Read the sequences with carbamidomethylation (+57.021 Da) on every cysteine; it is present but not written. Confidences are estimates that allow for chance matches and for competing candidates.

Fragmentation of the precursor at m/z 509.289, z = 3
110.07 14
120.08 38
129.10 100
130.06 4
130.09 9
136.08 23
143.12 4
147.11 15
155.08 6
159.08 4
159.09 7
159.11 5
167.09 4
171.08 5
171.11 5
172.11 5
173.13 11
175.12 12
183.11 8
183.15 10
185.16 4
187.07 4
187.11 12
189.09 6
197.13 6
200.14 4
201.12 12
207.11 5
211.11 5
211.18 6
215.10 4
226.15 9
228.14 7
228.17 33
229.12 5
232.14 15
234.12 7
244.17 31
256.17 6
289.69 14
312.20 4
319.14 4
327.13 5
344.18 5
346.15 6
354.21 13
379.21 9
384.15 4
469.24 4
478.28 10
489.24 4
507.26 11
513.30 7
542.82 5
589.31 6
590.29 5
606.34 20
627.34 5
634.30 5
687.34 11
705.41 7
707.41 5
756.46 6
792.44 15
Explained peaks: 175.12 -> y_1, 232.14 -> y_2, 379.21 -> y_3, 478.28 -> y_4, 606.34 -> y_5, 705.41 -> y_6, 792.44 -> y_7, 211.11 -> b_2, 589.31 -> y_5-17, 183.11 -> a_2, 120.08 -> imm(F)
Peptide candidates:
1) [+26.0157]-PSKGPLQSVQVFGR - very likely
Backbone bonds with an ion: 8 of 13 | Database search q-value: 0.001 | Source protein: Small ribosomal subunit protein uS9 (RPS16, P62249) | Taxon: Homo sapiens | Observed mass: 1524.845 Da

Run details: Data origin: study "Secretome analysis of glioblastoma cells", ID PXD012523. Species: Homo sapiens. Recorded for this sample: strain: LN308 glioblastoma cell line; material: conditioned medium (secretome); medium: serum-free DMEM; extract: ethanol-precipitated proteins, tryptic digest. The protease used was trypsin. Mass spectrometer Q Exactive, fragmentation HCD.